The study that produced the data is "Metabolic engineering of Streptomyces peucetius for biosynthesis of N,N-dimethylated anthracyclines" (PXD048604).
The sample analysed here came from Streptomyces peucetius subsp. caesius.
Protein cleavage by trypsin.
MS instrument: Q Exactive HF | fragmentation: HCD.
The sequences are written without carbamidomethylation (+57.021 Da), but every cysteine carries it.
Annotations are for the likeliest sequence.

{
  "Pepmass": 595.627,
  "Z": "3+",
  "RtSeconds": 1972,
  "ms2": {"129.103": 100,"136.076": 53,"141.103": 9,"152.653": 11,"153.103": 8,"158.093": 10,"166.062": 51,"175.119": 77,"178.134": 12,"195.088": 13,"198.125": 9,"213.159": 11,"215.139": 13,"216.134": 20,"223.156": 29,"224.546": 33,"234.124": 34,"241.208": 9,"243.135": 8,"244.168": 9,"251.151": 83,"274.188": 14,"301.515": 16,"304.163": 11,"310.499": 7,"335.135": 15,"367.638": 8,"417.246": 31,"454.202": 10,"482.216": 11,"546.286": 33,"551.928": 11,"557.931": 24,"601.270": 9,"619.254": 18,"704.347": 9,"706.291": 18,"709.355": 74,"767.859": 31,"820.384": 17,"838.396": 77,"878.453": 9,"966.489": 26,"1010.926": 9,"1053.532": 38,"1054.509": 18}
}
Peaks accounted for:
m/z 175.119: y1 +R
m/z 304.163: y2 +E
m/z 417.246: y3 +I
m/z 546.286: y4 +E
m/z 709.355: y5 +Y
m/z 838.396: y6 +E
m/z 966.489: y7 +K
m/z 1053.532: y8 +S
m/z 767.859: y13++
m/z 557.931: y14+++ +H
m/z 251.151: b2 +IH
m/z 158.093: y1-NH3
m/z 820.384: y6-H2O
m/z 223.156: a2
m/z 195.088: internal HG
m/z 198.125: internal SK-H2O
m/z 215.139: internal EI-CO
m/z 216.134: internal SK
m/z 243.135: internal EI
m/z 335.135: internal GGYG
m/z 136.076: imm(Y)
Call: IHGGYGFSKEYEIER, probability 99%
Chemical formula: C81H117N21O25
Cleavages seen: 10 of 14
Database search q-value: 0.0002
From protein: Acyl-CoA dehydrogenase family protein (OGH68_31125, A0ABY6IES5)
Position in protein: 353-367
Organism: Streptomyces peucetius
Precursor neutral mass: 1783.859 Da